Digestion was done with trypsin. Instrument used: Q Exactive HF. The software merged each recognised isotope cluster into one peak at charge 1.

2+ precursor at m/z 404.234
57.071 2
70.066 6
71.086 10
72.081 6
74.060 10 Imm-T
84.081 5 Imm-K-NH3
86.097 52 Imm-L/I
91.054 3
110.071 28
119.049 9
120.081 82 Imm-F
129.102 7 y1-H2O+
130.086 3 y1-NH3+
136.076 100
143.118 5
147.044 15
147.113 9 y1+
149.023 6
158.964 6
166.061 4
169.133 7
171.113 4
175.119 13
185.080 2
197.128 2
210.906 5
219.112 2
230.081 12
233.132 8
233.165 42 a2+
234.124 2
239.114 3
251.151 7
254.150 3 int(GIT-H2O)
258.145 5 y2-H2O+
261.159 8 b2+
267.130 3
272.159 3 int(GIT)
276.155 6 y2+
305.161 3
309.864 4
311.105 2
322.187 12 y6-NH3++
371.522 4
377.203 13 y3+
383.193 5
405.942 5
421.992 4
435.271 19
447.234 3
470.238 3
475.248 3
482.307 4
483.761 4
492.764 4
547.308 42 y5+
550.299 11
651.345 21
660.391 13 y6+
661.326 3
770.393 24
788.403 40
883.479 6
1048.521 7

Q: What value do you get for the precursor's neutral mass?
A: First m/z − 1.00728, then × 2: 806.453 Da.

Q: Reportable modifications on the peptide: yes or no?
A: None to report.

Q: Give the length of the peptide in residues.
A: Length: 7 residues.

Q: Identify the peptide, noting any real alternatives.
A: FLGITEK [very high, 99%]

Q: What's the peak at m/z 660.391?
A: The peak at m/z 660.391 is y6+: the last 6 residues (LGITEK), charge 1+.

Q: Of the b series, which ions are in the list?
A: b2.

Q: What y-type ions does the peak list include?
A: y1, y2, y3, y5 and y6.

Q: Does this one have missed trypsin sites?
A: No site was missed.